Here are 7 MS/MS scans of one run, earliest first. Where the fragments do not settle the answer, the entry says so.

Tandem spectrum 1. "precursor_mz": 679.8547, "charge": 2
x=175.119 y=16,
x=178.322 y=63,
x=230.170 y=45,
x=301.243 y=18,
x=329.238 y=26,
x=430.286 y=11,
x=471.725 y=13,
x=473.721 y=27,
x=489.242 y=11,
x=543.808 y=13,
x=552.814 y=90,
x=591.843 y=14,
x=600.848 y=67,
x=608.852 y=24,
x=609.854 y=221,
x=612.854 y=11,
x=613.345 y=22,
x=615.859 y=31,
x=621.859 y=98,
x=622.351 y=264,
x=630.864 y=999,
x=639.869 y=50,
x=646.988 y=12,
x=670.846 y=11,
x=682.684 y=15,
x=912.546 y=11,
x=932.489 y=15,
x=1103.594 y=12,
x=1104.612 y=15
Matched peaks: [(175.119, "y1"), (329.238, "b1"), (430.286, "b2"), (489.242, "y5-H3PO4"), (932.489, "y9-H3PO4"), (912.546, "b7-H3PO4"), (543.808, "b9-H3PO4^2"), (301.243, "a1"), (630.864, "precursor-H3PO4^2"), (670.846, "precursor-H2O^2"), (230.170, "cleaved tag")]
Sequences that fit: {"[+229.1629]-VTVSRAS[+79.9663]SSR": "toss-up, 50%", "[+229.1629]-VTVSRASSS[+79.9663]R": "long shot, 25%", "[+229.1629]-VTVSRASS[+79.9663]SR": "long shot, 15%", "[+229.1629]-VTVS[+79.9663]RASSSR": "long shot, 10%"}
The site of the modification is ambiguous.
Source protein: Lamin-B1 (Lmnb1, P14733); Taxon: Mus musculus

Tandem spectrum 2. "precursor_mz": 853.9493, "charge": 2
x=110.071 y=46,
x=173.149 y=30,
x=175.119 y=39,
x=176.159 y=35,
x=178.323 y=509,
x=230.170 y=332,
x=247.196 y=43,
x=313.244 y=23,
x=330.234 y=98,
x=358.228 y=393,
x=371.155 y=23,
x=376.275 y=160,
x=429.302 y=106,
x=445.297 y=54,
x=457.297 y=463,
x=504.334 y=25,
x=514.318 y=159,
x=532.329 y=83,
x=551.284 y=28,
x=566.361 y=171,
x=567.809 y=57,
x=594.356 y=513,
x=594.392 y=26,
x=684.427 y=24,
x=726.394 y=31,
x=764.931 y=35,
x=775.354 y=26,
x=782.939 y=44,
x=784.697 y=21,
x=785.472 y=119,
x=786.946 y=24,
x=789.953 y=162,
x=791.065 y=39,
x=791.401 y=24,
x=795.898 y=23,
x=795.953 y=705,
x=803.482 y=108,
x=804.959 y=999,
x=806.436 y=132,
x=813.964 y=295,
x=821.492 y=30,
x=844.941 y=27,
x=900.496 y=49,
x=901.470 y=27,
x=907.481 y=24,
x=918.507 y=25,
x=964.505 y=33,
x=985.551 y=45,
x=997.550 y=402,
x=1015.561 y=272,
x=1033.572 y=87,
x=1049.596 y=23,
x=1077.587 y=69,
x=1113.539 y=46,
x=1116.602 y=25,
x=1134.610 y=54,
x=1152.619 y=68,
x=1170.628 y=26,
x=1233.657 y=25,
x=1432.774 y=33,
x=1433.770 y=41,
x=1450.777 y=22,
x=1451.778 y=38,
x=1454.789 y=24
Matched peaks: [(376.275, "y1"), (1113.539, "y8"), (358.228, "b1"), (457.297, "b2"), (594.356, "b3"), (806.436, "b5"), (907.481, "b6"), (964.505, "b7"), (1077.587, "b8"), (445.297, "y2-H3PO4"), (532.329, "y3-H3PO4"), (803.482, "y6-H3PO4"), (918.507, "y7-H3PO4"), (1015.561, "y8-H3PO4"), (1152.619, "y9-H3PO4"), (330.234, "a1"), (429.302, "a2"), (566.361, "a3"), (1049.596, "a8"), (804.959, "precursor-H3PO4^2"), (844.941, "precursor-H2O^2"), (371.155, "internal-PDTG"), (110.071, "imm. H"), (230.170, "cleaved tag")]
Sequences that fit: {"[+229.1629]-QVHPDTGISS[+79.9663]K[+229.1629]": "very likely, 85%", "[+229.1629]-QVHPDTGIS[+79.9663]SK[+229.1629]": "long shot, 15%"}
The site of the modification is ambiguous.
Theoretical neutral mass: 1705.8806 Da; Precursor error: +2.0 ppm; Order not fixed by the main ion series: P4-D5, S9-S10

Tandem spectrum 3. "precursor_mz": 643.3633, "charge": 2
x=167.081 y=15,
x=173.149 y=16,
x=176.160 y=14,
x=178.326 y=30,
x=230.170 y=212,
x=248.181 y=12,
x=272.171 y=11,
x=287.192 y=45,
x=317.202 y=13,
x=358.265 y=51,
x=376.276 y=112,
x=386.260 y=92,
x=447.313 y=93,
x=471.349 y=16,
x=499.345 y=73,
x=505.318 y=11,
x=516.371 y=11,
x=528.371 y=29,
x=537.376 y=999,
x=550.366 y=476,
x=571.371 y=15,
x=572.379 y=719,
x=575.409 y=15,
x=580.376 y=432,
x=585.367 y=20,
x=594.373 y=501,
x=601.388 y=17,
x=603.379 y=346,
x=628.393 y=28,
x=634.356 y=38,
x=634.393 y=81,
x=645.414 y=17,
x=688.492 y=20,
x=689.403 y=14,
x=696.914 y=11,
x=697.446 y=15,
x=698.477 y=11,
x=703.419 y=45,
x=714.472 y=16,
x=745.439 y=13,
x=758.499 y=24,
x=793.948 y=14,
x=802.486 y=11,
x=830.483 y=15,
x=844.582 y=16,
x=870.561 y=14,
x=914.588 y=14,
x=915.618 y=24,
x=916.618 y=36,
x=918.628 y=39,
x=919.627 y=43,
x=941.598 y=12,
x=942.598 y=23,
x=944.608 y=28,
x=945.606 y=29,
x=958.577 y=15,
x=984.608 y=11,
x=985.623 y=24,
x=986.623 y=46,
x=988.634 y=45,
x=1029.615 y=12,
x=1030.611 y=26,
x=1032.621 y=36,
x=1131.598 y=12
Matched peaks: [(376.276, "y1"), (505.318, "y2"), (287.192, "b1"), (386.260, "b2"), (499.345, "b3"), (689.403, "y4-H3PO4"), (802.486, "y5-H3PO4"), (358.265, "a2"), (471.349, "a3"), (594.373, "precursor-H3PO4^2"), (634.356, "precursor-H2O^2"), (230.170, "cleaved tag")]
Sequences that fit: {"[+229.1629]-GVLTT[+79.9663]EK[+229.1629]": "toss-up, 50%", "[+229.1629]-GVLT[+79.9663]TEK[+229.1629]": "toss-up, 50%"}
The site of the modification is ambiguous.
Source protein: Golgi phosphoprotein 3 (Golph3, Q9CRA5); Taxon: Mus musculus

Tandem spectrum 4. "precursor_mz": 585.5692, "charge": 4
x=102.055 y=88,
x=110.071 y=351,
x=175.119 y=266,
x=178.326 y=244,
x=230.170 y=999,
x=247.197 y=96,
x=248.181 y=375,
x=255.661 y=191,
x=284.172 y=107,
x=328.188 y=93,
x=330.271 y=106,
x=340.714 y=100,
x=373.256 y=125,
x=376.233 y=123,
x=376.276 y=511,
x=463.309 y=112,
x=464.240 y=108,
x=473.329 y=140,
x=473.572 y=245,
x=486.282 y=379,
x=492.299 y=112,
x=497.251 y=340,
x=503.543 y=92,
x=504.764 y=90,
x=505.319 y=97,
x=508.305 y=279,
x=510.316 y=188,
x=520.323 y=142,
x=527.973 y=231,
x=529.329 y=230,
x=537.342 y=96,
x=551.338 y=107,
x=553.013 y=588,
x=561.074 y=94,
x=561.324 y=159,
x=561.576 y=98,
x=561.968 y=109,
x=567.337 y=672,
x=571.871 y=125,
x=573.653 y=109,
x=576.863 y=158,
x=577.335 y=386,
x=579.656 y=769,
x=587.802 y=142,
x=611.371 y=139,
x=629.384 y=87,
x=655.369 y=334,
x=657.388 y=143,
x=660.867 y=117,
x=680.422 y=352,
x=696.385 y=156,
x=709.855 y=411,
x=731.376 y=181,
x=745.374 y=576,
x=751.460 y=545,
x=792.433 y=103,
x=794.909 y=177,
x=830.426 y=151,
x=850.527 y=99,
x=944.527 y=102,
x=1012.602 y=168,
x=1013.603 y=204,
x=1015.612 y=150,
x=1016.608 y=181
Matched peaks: [(175.119, "y1"), (373.256, "y3"), (510.316, "y4"), (255.661, "y4^2"), (567.337, "y5"), (284.172, "y5^2"), (680.422, "y6"), (340.714, "y6^2"), (751.460, "y7"), (376.233, "y7^2"), (850.527, "y8"), (504.764, "b6^2"), (709.855, "b10^2"), (473.572, "b10^3"), (745.374, "b11^2"), (497.251, "b11^3"), (794.909, "b12^2"), (830.426, "b13^2"), (657.388, "b4-H3PO4"), (587.802, "b8-H2O^2"), (660.867, "b10-H3PO4^2"), (696.385, "b11-H3PO4^2"), (561.074, "precursor-H3PO4^4"), (102.055, "imm. E"), (110.071, "imm. H"), (230.170, "cleaved tag"), (561.324, "precursor-H3PO4^4 M+1"), (561.576, "precursor-H3PO4^4 M+2")]
Sequences that fit: {"[+229.1629]-TRTS[+79.9663]PRPSPEAVAIGHVVR": "toss-up, 55%", "[+229.1629]-T[+79.9663]RTSPRPSPEAVAIGHVVR": "long shot, 35%", "[+229.1629]-TRT[+79.9663]SPRPSPEAVAIGHVVR": "long shot, 5%"}
The site of the modification is ambiguous.
Source protein: PDZ domain-containing protein MAGIX (Magix, Q4KL35); Taxon: Mus musculus

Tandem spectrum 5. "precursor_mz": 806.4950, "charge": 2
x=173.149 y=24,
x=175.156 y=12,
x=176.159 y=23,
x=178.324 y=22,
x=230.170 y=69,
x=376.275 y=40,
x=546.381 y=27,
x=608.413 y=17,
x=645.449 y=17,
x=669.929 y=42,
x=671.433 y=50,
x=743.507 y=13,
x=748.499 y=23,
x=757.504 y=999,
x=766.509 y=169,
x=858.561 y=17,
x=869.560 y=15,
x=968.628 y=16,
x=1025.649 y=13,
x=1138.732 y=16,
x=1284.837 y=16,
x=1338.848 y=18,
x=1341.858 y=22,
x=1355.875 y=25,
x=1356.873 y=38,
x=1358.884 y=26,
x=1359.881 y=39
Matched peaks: [(376.275, "y1"), (546.381, "y3"), (645.449, "y4"), (858.561, "y7"), (608.413, "y8^2"), (869.560, "b5-H3PO4"), (968.628, "b6-H3PO4"), (1025.649, "b7-H3PO4"), (1138.732, "b8-H3PO4"), (757.504, "precursor-H3PO4^2"), (230.170, "cleaved tag")]
Sequences that fit: {"[+229.1629]-S[+79.9663]K[+229.1629]GGVVGIK[+229.1629]": "near certain, 99%"}
Theoretical neutral mass: 1610.9729 Da; Precursor error: +1.6 ppm; Order not fixed by the main ion series: G3-V5, G7-I8

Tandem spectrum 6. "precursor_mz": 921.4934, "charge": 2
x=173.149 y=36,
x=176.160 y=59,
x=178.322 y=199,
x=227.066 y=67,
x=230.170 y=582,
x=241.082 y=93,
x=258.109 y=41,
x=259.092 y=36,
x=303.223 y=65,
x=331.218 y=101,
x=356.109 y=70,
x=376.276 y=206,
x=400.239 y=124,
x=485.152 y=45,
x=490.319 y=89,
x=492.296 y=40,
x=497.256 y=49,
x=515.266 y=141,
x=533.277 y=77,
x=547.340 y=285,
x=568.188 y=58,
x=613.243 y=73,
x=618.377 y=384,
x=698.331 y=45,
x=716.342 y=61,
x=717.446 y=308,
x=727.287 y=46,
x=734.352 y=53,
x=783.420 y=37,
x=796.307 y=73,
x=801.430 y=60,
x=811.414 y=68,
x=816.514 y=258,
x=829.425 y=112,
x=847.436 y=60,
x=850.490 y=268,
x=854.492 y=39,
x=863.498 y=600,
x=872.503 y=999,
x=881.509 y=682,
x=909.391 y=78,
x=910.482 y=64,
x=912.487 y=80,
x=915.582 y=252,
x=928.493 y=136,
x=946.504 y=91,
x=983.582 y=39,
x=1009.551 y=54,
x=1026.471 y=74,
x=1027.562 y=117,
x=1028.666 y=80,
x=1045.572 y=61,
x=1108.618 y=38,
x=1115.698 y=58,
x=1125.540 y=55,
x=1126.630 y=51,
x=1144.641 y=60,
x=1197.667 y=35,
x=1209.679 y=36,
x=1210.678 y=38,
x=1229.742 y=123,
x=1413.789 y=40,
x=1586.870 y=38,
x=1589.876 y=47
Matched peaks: [(376.276, "y1"), (490.319, "y2"), (547.340, "y3"), (618.377, "y4"), (717.446, "y5"), (816.514, "y6"), (915.582, "y7"), (1028.666, "y8"), (1115.698, "y9"), (1229.742, "y10"), (331.218, "b1"), (613.243, "b3"), (727.287, "b4"), (1026.471, "b7"), (1125.540, "b8"), (1413.789, "y12-H3PO4"), (400.239, "b2-H3PO4"), (515.266, "b3-H3PO4"), (716.342, "b5-H3PO4"), (796.307, "b5-H2O"), (829.425, "b6-H3PO4"), (909.391, "b6-H2O"), (928.493, "b7-H3PO4"), (1027.562, "b8-H3PO4"), (1126.630, "b9-H3PO4"), (1197.667, "b10-H3PO4"), (303.223, "a1"), (872.503, "precursor-H3PO4^2"), (912.487, "precursor-H2O^2"), (230.170, "cleaved tag")]
Sequences that fit: {"[+229.1629]-TS[+79.9663]DNSIVVVAGNK[+229.1629]": "near certain, 99%"}
Theoretical neutral mass: 1840.9701 Da; Precursor error: +1.1 ppm; Source protein: Myosin-binding protein C, fast-type (Mybpc2, Q5XKE0); Taxon: Mus musculus; Order not fixed by the main ion series: S2-D3

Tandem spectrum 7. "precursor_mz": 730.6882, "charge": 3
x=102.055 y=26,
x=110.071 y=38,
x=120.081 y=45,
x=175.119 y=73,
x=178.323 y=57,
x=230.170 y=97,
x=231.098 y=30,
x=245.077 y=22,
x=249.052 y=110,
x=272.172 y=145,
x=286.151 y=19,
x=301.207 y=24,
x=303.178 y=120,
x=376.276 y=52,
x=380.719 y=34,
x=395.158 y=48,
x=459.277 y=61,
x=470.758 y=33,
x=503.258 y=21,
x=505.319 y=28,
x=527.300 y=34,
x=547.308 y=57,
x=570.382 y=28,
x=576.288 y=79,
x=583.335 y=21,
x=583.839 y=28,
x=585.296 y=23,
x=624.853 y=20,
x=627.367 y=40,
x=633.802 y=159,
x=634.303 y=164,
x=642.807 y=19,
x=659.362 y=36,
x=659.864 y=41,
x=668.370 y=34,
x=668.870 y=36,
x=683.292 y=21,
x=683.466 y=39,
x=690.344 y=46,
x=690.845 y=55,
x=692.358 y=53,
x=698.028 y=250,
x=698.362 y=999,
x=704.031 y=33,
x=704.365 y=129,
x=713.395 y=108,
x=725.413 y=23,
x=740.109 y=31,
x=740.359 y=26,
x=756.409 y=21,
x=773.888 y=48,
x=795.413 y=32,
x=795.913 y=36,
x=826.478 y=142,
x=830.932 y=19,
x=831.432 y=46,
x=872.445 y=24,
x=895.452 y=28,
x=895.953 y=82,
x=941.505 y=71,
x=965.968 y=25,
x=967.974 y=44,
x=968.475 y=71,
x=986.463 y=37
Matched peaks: [(175.119, "y1"), (303.178, "y2"), (503.258, "y4"), (713.395, "y6"), (826.478, "y7"), (941.505, "y8"), (301.207, "b1"), (286.151, "y2-NH3"), (547.308, "b3-H3PO4"), (380.719, "b5-H3PO4^2"), (576.288, "b8-H3PO4^2"), (633.802, "b9-H3PO4^2"), (690.344, "b10-H3PO4^2"), (795.413, "b12-H3PO4^2"), (830.932, "b13-H3PO4^2"), (895.452, "b14-H3PO4^2"), (698.028, "precursor-H3PO4^3"), (102.055, "imm. E"), (120.081, "imm. F"), (230.170, "cleaved tag"), (634.303, "b9-H3PO4^2 M+1"), (690.845, "b10-H3PO4^2 M+1"), (795.913, "b12-H3PO4^2 M+1")]
Sequences that fit: {"[+229.1629]-AYT[+79.9663]GREFDDLPLAEQR": "near certain, 99%"}
Theoretical neutral mass: 2189.0357 Da; Precursor error: +3.2 ppm; Source protein: Sarcoplasmic/endoplasmic reticulum calcium ATPase 1 (Atp2a1, Q8R429); Taxon: Mus musculus; Order not fixed by the main ion series: Y2-D8, P11-L12, A13-E14

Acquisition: Taxonomy: Mus musculus. Sample details: strain: C57BL/6J; material: quadriceps muscle; extract: TiO2 phosphopeptide enrichment (acetyl-lysine flow-through); sex: male; mixed groups: young, aged, aged + Corylin, pooled reference. The protein sample was treated with trypsin for digestion. Which instrument? Orbitrap Fusion Lumos.